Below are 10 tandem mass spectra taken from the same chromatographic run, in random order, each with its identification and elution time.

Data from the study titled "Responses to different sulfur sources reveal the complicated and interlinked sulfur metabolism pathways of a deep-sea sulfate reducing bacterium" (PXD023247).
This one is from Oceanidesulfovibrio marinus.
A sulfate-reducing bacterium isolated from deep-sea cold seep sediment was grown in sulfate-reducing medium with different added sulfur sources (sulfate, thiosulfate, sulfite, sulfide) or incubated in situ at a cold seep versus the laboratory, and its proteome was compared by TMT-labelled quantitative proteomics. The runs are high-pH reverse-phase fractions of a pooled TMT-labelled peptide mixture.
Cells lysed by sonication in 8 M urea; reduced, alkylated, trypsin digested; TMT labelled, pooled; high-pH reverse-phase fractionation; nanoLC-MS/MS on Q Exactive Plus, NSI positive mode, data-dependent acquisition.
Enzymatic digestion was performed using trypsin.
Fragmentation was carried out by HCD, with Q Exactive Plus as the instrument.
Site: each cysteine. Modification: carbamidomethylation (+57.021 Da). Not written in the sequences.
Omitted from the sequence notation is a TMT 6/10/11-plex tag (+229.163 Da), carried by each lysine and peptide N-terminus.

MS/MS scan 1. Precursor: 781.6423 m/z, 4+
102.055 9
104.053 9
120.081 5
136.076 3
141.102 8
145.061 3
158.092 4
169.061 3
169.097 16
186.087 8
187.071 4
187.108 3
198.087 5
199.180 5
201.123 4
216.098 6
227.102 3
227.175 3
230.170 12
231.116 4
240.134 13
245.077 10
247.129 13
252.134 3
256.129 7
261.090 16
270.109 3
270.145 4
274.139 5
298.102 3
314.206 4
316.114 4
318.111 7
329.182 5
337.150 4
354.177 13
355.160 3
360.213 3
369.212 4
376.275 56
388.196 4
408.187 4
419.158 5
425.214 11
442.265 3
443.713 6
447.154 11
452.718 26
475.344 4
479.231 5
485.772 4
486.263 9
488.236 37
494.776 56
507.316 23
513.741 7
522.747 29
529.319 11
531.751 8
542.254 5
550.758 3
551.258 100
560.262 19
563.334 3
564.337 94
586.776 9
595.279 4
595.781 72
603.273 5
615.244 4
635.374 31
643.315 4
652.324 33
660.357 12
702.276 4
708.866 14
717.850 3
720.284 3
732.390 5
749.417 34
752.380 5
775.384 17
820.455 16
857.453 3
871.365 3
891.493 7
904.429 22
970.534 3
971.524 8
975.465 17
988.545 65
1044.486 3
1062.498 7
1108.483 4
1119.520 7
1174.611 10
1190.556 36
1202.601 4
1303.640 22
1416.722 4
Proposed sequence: ALDMDEASGALISSVMEGEPAANAGMK, probability 99%
Marked peaks: 564.337 -> y3+, 988.545 -> y8+, 494.776 -> y8++, 376.275 -> y1+, 1190.556 -> b10+, 749.417 -> y5+, 652.324 -> y11++, 635.374 -> y4+, 507.316 -> y2+, 1303.640 -> b11+, 904.429 -> b6+, 775.384 -> b5+, 975.465 -> b7+, 261.090 -> int(ME), 820.455 -> y6+, 169.097 -> int(PA), 240.134 -> int(PAA), 354.177 -> int(PAAN), 230.170 -> whole tag, 660.357 -> b4+, 529.319 -> b3+, 425.214 -> int(PAANA), 447.154 -> int(MDEA), 1174.611 -> y10+, 245.077 -> int(DE), 486.263 -> y8-NH3++, 102.055 -> imm. E, 104.053 -> imm. M, 971.524 -> y8-NH3+, 141.102 -> int(PA-CO), 186.087 -> int(AN), 318.111 -> int(MEG), 1062.498 -> b8+, 1119.520 -> b9+, 256.129 -> int(SSV-H2O), 891.493 -> y7+, 216.098 -> int(ASG), 198.087 -> int(ASG-H2O), 329.182 -> int(SGAL), 199.180 -> int(LI-CO), 732.390 -> y5-NH3+, 274.139 -> int(SSV), 187.071 -> int(EG), 201.123 -> int(IS), 316.114 -> int(DEA), 158.092 -> int(AN-CO), 1416.722 -> b12+, 314.206 -> int(LIS), 231.116 -> int(VM), 145.061 -> int(SG), 298.102 -> int(DEA-H2O), 1044.486 -> b8-H2O+, 355.160 -> int(GEPA), 717.850 -> y12++, 169.061 -> int(EG-H2O), 187.108 -> int(SV), 227.102 -> int(EP), 227.175 -> int(LI)
tR = 55.8 min

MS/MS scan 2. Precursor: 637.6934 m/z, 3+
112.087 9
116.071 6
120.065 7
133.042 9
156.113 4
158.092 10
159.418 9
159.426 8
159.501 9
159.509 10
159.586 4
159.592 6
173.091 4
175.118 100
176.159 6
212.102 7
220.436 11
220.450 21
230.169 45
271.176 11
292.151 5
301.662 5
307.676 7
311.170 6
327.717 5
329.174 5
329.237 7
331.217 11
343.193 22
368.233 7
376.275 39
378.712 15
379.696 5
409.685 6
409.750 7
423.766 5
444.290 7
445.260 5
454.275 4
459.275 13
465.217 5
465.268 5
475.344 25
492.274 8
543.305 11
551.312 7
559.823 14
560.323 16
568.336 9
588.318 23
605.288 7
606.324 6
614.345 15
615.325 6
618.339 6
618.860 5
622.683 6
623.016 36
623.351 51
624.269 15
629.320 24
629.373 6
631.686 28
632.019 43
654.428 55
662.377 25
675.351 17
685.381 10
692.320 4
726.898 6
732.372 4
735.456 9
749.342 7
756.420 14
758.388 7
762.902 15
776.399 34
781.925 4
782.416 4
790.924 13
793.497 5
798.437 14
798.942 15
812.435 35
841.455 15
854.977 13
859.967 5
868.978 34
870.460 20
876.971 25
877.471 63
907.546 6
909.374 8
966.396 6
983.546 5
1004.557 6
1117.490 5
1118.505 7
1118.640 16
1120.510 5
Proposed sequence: TQESTPNNRPLGVLR, probability 99%
Marked peaks: 175.118 -> y1+, 654.428 -> y6+, 230.169 -> whole tag, 632.019 -> p-NH3+++, 812.435 -> b13++, 868.978 -> b14++, 776.399 -> b5+, 631.686 -> p-H2O+++, 662.377 -> y12++, 629.320 -> b9++, 588.318 -> b3+, 675.351 -> b4+, 560.323 -> a3+, 1118.640 -> y10-NH3+, 762.902 -> b12++, 559.823 -> y10-NH3++, 790.924 -> y14++, 459.275 -> b2+, 331.217 -> b1+, 271.176 -> y2-NH3+, 158.092 -> y1-NH3+, 112.087 -> imm. R-NH3, 568.336 -> y10++, 758.388 -> b5-H2O+, 212.102 -> int(PN), 444.290 -> y4+, 907.546 -> y8-NH3+, 726.898 -> y13++, 618.860 -> y11++, 793.497 -> y7-NH3+, 859.967 -> b14-H2O++, 327.717 -> y6++, 782.416 -> y14-NH3++, 781.925 -> y14-H2O++, 454.275 -> y8-NH3++
tR = 21.6 min

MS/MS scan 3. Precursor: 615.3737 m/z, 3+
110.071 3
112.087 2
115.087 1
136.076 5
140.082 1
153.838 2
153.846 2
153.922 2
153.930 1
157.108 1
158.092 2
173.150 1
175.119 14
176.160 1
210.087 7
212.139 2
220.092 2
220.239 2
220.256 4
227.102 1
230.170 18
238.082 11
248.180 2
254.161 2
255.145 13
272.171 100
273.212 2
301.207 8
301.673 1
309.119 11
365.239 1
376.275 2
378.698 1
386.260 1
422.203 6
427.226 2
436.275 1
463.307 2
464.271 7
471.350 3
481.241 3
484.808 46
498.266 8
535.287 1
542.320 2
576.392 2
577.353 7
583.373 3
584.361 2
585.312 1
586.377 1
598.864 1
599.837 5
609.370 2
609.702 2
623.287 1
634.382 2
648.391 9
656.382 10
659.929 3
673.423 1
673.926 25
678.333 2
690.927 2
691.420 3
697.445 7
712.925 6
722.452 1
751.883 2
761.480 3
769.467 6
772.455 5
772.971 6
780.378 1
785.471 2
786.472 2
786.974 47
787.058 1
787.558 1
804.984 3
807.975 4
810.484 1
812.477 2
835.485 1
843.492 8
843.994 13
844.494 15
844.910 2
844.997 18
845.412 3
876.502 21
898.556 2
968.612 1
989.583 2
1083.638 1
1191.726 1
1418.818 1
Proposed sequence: AYLALDLKPEPR, probability 99%
Marked peaks: 272.171 -> y2+, 786.974 -> b10++, 484.808 -> y6++, 673.926 -> b8++, 876.502 -> b6+, 230.170 -> whole tag, 175.119 -> y1+, 255.145 -> y2-NH3+, 648.391 -> b4+, 301.207 -> b1+, 498.266 -> y4+, 697.445 -> int(LKPE), 577.353 -> b3+, 464.271 -> b2+, 136.076 -> imm. Y, 772.455 -> y11++, 471.350 -> int(LK), 481.241 -> y4-NH3+, 761.480 -> b5+, 690.927 -> y10++, 273.212 -> a1+, 609.702 -> p-NH3+++, 542.320 -> y7++, 254.161 -> y2-H2O+, 112.087 -> imm. R-NH3, 584.361 -> int(KPE), 158.092 -> y1-NH3+, 634.382 -> y9++, 609.370 -> p-H2O+++, 989.583 -> b7+, 436.275 -> a2+, 722.452 -> b9++, 968.612 -> y6+, 227.102 -> int(PE), 1083.638 -> y7+, 586.377 -> int(DLK), 598.864 -> y8++, 157.108 -> y1-H2O+
tR = 41.8 min

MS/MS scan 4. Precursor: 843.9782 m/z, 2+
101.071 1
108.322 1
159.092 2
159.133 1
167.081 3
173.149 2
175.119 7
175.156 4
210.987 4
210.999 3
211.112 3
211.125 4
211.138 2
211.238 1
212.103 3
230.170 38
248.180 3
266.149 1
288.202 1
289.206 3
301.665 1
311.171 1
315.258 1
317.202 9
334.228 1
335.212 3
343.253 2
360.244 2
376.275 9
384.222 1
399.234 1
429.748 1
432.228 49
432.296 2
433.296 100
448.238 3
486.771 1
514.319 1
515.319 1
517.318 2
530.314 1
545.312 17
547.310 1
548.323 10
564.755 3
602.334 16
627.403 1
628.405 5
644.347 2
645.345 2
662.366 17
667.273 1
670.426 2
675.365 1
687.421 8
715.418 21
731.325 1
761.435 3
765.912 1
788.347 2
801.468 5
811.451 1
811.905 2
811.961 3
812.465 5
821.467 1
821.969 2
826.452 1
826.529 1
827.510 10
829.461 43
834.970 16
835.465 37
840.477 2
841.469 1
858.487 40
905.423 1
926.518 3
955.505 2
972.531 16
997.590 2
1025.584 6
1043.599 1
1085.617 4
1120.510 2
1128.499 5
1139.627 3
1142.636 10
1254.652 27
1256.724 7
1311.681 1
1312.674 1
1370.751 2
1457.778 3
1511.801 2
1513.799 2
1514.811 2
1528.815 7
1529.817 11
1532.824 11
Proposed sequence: SDLGLNPVNDGK, probability 99%
Marked peaks: 433.296 -> y2+, 432.228 -> b2+, 829.461 -> b6+, 858.487 -> y6+, 230.170 -> whole tag, 835.465 -> p-NH3++, 1254.652 -> b10+, 715.418 -> b5+, 545.312 -> b3+, 662.366 -> y4+, 834.970 -> p-H2O++, 602.334 -> b4+, 972.531 -> y7+, 1142.636 -> y9+, 548.323 -> y3+, 317.202 -> b1+, 376.275 -> y1+, 687.421 -> a5+, 1025.584 -> b8+, 801.468 -> a6+, 1085.617 -> y8+, 212.103 -> int(NP), 926.518 -> b7+, 1139.627 -> b9+, 289.206 -> a1+, 761.435 -> y5+, 1370.751 -> y11+, 955.505 -> y7-NH3+, 645.345 -> y4-NH3+, 517.318 -> a3+, 840.477 -> y6-H2O+, 997.590 -> a8+, 1312.674 -> b11+ isotope, 811.451 -> b6-H2O+, 311.171 -> int(NPV), 530.314 -> y3-H2O+, 429.748 -> y6++, 841.469 -> y6-NH3+, 1311.681 -> b11+, 486.771 -> y7++
tR = 32.0 min

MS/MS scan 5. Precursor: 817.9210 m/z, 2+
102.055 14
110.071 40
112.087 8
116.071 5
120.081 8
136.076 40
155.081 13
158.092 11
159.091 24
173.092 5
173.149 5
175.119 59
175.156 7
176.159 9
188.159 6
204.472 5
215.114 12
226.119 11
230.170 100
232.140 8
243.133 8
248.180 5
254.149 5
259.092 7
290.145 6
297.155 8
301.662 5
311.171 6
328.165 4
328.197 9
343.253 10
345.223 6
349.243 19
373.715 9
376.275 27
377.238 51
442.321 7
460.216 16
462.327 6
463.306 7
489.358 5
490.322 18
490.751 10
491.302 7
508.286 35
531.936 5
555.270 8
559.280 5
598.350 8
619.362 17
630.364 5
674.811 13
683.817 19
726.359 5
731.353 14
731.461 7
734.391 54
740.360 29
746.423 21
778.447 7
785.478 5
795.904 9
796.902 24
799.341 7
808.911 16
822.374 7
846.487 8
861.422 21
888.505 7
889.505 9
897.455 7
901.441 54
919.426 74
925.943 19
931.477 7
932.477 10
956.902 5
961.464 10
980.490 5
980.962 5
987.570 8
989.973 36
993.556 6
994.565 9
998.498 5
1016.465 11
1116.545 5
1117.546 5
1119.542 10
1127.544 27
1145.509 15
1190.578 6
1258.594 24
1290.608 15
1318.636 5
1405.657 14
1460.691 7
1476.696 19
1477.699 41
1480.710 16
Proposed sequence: FIEDYTEYLGR, probability 99%
Marked peaks: 230.170 -> whole tag, 175.119 -> y1+, 901.441 -> y7+, 734.391 -> b4+, 377.238 -> b1+, 136.076 -> imm. Y, 508.286 -> y4+, 1127.544 -> b7+, 1258.594 -> y10+, 349.243 -> a1+, 490.322 -> b2+, 619.362 -> b3+, 808.911 -> p-H2O++, 1290.608 -> b8+, 1145.509 -> y9+, 102.055 -> imm. E, 215.114 -> y2-NH3+, 1016.465 -> y8+, 158.092 -> y1-NH3+, 328.197 -> y3-NH3+, 120.081 -> imm. F, 112.087 -> imm. R-NH3, 232.140 -> y2+, 897.455 -> b5+, 462.327 -> a2+, 345.223 -> y3+, 998.498 -> b6+, 980.490 -> b6-H2O+
Likely also present: LEDACLWEAHFDGANLK, 3+, precursor 816.42. Ions: 376.275 -> y1+, 489.358 -> y2+, 731.461 -> y5+, 846.487 -> y6+, 931.477 -> b6+, 993.556 -> y7+, 1117.546 -> b7+
tR = 47.3 min

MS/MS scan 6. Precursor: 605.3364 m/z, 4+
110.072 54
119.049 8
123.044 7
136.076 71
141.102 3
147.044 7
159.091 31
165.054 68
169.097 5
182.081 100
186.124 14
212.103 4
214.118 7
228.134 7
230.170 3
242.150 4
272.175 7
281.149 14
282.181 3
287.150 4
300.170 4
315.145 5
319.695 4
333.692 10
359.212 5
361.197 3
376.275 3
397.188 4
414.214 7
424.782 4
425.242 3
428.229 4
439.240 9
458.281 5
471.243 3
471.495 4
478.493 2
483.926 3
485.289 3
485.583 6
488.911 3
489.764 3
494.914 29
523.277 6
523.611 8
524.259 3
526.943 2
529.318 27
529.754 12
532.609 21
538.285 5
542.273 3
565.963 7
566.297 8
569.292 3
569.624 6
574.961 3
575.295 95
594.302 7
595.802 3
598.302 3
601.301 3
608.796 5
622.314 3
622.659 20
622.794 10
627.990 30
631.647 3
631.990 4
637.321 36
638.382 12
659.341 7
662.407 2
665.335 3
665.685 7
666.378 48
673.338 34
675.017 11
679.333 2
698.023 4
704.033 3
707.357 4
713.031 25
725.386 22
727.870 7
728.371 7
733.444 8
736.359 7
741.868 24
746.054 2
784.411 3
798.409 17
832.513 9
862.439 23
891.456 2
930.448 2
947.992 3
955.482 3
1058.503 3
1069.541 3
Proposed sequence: VGYIAVHPEMEDKDK, probability 90%
Marked peaks: 136.076 -> imm. Y, 110.072 -> imm. H, 725.386 -> y8++, 832.513 -> b6+, 733.444 -> b5+, 523.277 -> y14++++, 424.782 -> y3++, 485.289 -> b7++, 376.275 -> y1+, 483.926 -> y8+++, 230.170 -> whole tag, 662.407 -> b4+
tR = 31.7 min

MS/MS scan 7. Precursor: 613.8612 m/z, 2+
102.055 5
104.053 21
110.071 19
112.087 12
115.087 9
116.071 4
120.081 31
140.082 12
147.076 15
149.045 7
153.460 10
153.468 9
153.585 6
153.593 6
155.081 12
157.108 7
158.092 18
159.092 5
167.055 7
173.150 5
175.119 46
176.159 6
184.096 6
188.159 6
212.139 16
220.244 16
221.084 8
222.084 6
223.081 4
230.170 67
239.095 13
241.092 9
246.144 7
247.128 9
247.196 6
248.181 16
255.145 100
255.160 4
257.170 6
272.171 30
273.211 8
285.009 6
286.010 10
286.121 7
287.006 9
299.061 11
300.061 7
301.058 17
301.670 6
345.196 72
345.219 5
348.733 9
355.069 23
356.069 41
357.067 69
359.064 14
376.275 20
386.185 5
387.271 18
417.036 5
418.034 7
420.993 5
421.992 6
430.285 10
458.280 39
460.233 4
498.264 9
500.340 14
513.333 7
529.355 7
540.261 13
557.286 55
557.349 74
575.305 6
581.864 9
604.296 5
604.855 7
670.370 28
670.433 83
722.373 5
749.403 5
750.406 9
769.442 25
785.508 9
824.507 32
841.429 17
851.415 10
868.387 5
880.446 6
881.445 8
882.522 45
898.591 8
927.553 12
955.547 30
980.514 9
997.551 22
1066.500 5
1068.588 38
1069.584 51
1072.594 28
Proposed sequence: DLVLPGMPR, probability 99%
Marked peaks: 255.145 -> y2-NH3+, 670.433 -> b4+, 557.349 -> b3+, 345.196 -> b1+, 230.170 -> whole tag, 557.286 -> y5+, 175.119 -> y1+, 882.522 -> y8+, 458.280 -> b2+, 824.507 -> b6+, 955.547 -> b7+, 272.171 -> y2+, 670.370 -> y6+, 769.442 -> y7+, 104.053 -> imm. M, 158.092 -> y1-NH3+, 540.261 -> y5-NH3+, 155.081 -> int(PG), 927.553 -> a7+, 112.087 -> imm. R-NH3, 430.285 -> a2+, 604.855 -> p-H2O++, 286.121 -> int(PGM), 529.355 -> a3+, 157.108 -> y1-H2O+, 386.185 -> y3-NH3+, 460.233 -> y4+
tR = 43.6 min

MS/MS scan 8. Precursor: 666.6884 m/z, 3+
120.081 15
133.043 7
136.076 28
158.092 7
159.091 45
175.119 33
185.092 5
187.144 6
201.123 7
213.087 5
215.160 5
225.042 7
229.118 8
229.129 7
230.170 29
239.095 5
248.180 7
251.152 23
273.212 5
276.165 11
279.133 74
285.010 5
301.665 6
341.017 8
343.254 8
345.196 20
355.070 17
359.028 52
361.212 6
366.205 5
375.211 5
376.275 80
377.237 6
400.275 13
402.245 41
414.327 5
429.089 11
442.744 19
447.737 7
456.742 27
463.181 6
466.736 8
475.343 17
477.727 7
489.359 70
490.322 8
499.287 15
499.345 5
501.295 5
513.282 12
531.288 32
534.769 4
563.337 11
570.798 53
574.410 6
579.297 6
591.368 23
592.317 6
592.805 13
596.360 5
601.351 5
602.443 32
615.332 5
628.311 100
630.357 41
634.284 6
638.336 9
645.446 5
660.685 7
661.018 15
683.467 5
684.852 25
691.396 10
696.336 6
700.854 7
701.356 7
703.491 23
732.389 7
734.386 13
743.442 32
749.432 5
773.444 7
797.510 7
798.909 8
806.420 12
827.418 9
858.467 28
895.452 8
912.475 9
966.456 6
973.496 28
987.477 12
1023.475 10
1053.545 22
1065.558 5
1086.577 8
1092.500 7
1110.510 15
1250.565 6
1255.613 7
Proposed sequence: RDFTYIDDIVEGVAR, probability 99%
Marked peaks: 628.311 -> b8++, 570.798 -> b7++, 402.245 -> y4+, 630.357 -> y6+, 175.119 -> y1+, 743.442 -> y7+, 531.288 -> y5+, 230.170 -> whole tag, 858.467 -> y8+, 136.076 -> imm. Y, 973.496 -> y9+, 456.742 -> b5++, 684.852 -> b9++, 251.152 -> b2++, 120.081 -> imm. F, 661.018 -> p-NH3+++, 734.386 -> b10++, 513.282 -> b6++, 912.475 -> b5+, 827.418 -> b12++, 229.118 -> int(ID), 798.909 -> b11++, 895.452 -> b5-NH3+, 1086.577 -> y10+, 660.685 -> p-H2O+++, 732.389 -> b4-NH3+, 1255.613 -> b8+, 229.129 -> y2-NH3+, 201.123 -> int(ID-CO), 158.092 -> y1-NH3+, 447.737 -> b5-H2O++, 501.295 -> b2+, 375.211 -> b4++, 366.205 -> b4-H2O++
tR = 48.7 min

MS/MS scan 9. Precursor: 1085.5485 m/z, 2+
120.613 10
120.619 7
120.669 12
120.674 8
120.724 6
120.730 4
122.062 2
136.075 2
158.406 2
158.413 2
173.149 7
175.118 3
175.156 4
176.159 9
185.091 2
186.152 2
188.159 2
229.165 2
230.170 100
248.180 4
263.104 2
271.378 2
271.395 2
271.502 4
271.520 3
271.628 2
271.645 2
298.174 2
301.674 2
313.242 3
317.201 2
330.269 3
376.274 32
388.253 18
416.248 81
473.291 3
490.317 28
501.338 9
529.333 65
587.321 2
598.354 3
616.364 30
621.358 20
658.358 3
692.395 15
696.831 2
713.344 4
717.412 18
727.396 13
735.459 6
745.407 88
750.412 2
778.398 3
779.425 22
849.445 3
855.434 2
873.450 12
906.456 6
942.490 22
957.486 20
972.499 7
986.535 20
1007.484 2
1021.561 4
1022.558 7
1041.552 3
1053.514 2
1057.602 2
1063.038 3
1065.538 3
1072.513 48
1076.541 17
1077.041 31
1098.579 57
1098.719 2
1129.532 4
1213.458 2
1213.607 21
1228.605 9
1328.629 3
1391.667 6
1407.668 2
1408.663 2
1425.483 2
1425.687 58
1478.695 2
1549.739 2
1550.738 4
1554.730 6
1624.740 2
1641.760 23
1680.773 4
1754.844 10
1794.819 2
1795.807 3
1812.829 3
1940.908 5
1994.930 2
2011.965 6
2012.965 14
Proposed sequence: WISEPDDGVYSAMNK, probability 99%
Marked peaks: 230.170 -> whole tag, 745.407 -> b4+, 416.248 -> b1+, 529.333 -> b2+, 1425.687 -> y11+, 1098.579 -> y8+, 1072.513 -> b7+, 376.274 -> y1+, 1077.041 -> p-NH3++, 616.364 -> b3+, 490.317 -> y2+, 1641.760 -> y13+, 779.425 -> y5+, 942.490 -> y6+, 1213.607 -> y9+, 957.486 -> b6+, 621.358 -> y3+, 717.412 -> a4+, 388.253 -> a1+, 1076.541 -> p-H2O++, 692.395 -> y4+, 727.396 -> b4-H2O+, 1754.844 -> y14+, 501.338 -> a2+, 1228.605 -> b9+, 1554.730 -> y12+, 1391.667 -> b10+, 1680.773 -> b13+, 1129.532 -> b8+, 713.344 -> y11++, 1550.738 -> b12+ isotope, 598.354 -> b3-H2O+, 1328.629 -> y10+, 1041.552 -> y7+, 473.291 -> y2-NH3+, 1549.739 -> b12+, 1408.663 -> y11-NH3+, 1478.695 -> b11+, 1794.819 -> b14+, 1407.668 -> y11-H2O+, 136.075 -> imm. Y, 1624.740 -> y13-NH3+
tR = 43.4 min

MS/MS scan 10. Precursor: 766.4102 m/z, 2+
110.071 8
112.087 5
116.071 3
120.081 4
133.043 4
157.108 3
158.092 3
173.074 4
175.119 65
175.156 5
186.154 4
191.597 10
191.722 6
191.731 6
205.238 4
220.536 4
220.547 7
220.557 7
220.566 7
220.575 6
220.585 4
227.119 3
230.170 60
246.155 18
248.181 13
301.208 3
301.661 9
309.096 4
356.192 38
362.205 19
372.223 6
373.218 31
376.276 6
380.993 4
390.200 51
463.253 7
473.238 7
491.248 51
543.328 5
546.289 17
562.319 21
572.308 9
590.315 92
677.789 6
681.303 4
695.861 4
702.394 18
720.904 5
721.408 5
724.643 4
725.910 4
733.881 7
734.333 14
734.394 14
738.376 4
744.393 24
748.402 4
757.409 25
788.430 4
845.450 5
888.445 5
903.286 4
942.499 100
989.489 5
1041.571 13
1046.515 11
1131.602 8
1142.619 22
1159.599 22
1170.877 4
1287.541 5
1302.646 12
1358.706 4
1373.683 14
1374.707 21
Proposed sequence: CTVPGGSTGIPTR, probability 99%
Marked peaks: 942.499 -> y10+, 590.315 -> b3+, 175.119 -> y1+, 230.170 -> whole tag, 390.200 -> b1+, 491.248 -> b2+, 356.192 -> y3-NH3+, 373.218 -> y3+, 757.409 -> p-H2O++, 744.393 -> b5+, 1159.599 -> b10+, 1142.619 -> y12+, 562.319 -> a3+, 362.205 -> a1+, 1041.571 -> y11+, 1046.515 -> b9+, 572.308 -> b3-H2O+, 1131.602 -> a10+, 463.253 -> a2+, 473.238 -> b2-H2O+, 989.489 -> b8+, 543.328 -> y5+, 112.087 -> imm. R-NH3, 888.445 -> b7+, 845.450 -> y9+, 788.430 -> y8+, 133.043 -> imm. C(cam), 157.108 -> y1-H2O+, 158.092 -> y1-NH3+
tR = 21.5 min